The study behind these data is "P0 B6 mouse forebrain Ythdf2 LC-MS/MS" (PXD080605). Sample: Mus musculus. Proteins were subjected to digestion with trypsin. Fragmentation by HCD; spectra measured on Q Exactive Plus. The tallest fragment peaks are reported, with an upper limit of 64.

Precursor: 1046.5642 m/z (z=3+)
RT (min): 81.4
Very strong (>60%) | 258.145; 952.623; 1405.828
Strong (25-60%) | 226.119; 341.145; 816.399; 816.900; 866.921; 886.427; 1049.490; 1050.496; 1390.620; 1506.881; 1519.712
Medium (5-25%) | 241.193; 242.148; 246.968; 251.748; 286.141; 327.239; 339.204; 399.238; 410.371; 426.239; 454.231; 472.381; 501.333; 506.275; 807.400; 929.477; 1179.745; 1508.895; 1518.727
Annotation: 501.333 y4, 952.623 y8, 1179.745 y10 +NL, 1405.828 y12 +PE, 1506.881 y13 +T, 286.141 b2 +D[+57.0215]L, 886.427 b7, 1049.490 b8 +Y, 1390.620 b11 +PED, 1518.727 b12 +K, 816.399 b13^2+ +I, 866.921 b14^2+ +T, 807.400 b13-H2O^2+, 258.145 a2, 226.119 int. PQ, 242.148 int. QI, 339.204 int. LPQ, 341.145 int. PEN, 454.231 int. PENL, 816.900 b13^2+ 13C, 1050.496 b8 13C
Plausible peptides:
1. D[+57.0215]LDELSRYPEDKITPENLPQILLQLK (20%)
2. [+57.0215]-DLDELSRYPEDKITPENLPQILLQLK (10%)
Measured neutral mass: 3136.671 Da